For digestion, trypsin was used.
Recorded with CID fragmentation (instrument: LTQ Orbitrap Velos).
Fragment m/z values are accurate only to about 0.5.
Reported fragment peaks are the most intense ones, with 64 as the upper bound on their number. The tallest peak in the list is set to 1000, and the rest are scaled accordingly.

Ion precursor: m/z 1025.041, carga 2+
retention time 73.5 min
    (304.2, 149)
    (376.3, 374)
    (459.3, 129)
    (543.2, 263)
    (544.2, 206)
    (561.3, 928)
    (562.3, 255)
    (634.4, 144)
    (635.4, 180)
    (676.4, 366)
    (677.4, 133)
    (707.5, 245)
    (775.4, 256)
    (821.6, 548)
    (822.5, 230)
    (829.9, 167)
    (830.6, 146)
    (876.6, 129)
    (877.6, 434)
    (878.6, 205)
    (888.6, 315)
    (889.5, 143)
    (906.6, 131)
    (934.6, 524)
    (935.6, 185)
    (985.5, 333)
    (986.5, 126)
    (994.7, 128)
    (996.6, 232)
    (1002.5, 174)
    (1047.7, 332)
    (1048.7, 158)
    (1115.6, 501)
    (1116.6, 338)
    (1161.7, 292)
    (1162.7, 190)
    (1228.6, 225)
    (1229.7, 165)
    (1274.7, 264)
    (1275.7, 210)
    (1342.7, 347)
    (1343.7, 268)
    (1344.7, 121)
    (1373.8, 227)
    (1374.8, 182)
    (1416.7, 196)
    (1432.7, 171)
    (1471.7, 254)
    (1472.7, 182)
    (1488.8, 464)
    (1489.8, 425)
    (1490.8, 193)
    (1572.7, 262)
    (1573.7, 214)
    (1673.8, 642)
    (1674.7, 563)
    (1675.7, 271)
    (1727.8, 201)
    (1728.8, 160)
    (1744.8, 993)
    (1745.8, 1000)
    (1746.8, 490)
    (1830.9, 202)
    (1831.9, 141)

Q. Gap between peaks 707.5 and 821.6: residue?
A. gap=114.1; residue=asparagine (N); residue mass=114.0

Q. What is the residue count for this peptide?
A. Its length is 15 residues.

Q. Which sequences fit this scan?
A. [iTRAQ8plex]-ATTENLLNLVDQEER (prob. 99%)

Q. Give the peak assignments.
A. 304.2 y2; 376.3 b1; 459.3 b2-H2O; 543.2 y4-H2O; 561.3 y4; 562.3 y4 iso1; 676.4 y5; 677.4 y5 iso1; 707.5 b4; 775.4 y6; 821.6 b5; 822.5 b5 iso1; 888.6 y7; 889.5 y7 iso1; 906.6 a6; 934.6 b6; 935.6 b6 iso1; 1002.5 y8; 1047.7 b7; 1048.7 b7 iso1; 1115.6 y9; 1116.6 y9 iso1; 1161.7 b8; 1162.7 b8 iso1; 1228.6 y10; 1229.7 y10 iso1; 1274.7 b9; 1275.7 b9 iso1; 1342.7 y11; 1343.7 y11 iso1; 1373.8 b10; 1374.8 b10 iso1; 1471.7 y12; 1472.7 y12 iso1; 1488.8 b11; 1489.8 b11 iso1; 1572.7 y13; 1573.7 y13 iso1; 1673.8 y14; 1674.7 y14 iso1

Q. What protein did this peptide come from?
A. TGF-beta activated kinase 1 (MAP3K7) binding protein 3 (Tab3, A0A8I6ABN5, Rattus norvegicus), residues 475 to 489; it is shared, with other genes numbering 1.

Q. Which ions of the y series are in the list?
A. y2, y4, y5, y6, y7, y8, y9, y10, y11, y12, y13 and y14.